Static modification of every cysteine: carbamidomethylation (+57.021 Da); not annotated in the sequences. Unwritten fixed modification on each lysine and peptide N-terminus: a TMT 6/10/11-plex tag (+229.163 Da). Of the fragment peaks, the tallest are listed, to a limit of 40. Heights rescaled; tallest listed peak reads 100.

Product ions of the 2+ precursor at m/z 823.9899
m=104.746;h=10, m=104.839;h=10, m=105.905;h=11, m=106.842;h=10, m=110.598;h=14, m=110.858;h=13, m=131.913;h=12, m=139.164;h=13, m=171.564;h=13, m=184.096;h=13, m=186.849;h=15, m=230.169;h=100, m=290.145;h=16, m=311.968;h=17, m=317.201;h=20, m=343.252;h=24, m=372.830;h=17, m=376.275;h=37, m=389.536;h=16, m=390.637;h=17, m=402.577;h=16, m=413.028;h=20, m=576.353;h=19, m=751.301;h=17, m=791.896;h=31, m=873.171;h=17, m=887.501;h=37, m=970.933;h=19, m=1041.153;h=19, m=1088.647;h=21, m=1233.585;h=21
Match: LTDTQVLAAEK [almost certain, 99%]
Modifications: only the fixed ones; Molecular formula: C67[13C]8H129N15[15N]2O23; Theoretical neutral mass: 1645.9656 Da; Matched intensity: 38%; Protein: MAGE domain-containing protein (MAGED2, A0ABI7W9T9); Residues: 77-87; Taxon: Felis catus; Order not shown by the fragments: T2-D3, T4-V6, L7-A8, A9-E10
Interpreted peaks:
tag ion 230.169
b1 343.252
y1 376.275
y3 576.353
b6 887.501
y8 1088.647

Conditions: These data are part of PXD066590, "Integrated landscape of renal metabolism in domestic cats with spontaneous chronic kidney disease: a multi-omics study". The sample was sourced from Felis catus. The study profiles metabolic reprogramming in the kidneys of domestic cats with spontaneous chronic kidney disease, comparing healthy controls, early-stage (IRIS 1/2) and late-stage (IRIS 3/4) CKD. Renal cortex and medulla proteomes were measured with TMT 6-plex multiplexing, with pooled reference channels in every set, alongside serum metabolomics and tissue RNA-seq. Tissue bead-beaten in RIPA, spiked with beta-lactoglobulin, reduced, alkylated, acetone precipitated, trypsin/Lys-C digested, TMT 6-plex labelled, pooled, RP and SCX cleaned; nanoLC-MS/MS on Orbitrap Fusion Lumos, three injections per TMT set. Conditions of this sample: material: kidney cortex. Digestion was done with trypsin. Measured on Orbitrap Fusion Lumos.